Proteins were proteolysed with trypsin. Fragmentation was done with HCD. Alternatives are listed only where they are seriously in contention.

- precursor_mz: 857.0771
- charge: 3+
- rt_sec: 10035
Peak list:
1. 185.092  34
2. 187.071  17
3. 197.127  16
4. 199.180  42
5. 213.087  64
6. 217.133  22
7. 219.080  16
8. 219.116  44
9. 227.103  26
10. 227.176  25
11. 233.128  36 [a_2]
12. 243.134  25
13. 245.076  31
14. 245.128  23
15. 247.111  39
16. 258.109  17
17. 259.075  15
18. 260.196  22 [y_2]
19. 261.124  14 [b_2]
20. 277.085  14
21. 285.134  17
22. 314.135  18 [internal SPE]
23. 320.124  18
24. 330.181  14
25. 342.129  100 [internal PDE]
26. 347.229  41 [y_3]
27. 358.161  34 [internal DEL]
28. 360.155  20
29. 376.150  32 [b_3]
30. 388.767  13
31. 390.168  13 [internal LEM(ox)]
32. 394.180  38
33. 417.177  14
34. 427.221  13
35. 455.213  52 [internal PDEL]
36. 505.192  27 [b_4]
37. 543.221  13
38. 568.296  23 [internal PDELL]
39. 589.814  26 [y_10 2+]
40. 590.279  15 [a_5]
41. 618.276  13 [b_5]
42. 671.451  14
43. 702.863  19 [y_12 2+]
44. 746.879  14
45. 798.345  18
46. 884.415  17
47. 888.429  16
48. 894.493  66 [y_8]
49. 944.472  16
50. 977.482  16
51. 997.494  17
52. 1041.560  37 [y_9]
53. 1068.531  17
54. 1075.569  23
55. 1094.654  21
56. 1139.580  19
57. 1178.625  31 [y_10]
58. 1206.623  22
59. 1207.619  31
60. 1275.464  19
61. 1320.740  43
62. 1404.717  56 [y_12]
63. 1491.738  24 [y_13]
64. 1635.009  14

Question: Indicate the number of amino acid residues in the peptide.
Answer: Its length is 22 residues.

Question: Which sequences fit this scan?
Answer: YPDELLEM(ox)ASPEHFGTEFLSLK 99%

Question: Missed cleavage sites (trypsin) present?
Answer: Missed cleavages: none.

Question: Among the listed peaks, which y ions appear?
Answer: y2, y3, y8, y9, y10, y12 and y13.

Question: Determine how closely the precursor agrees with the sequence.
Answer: The calculated value is m/z 857.0771, and the resulting error is 0.0 ppm.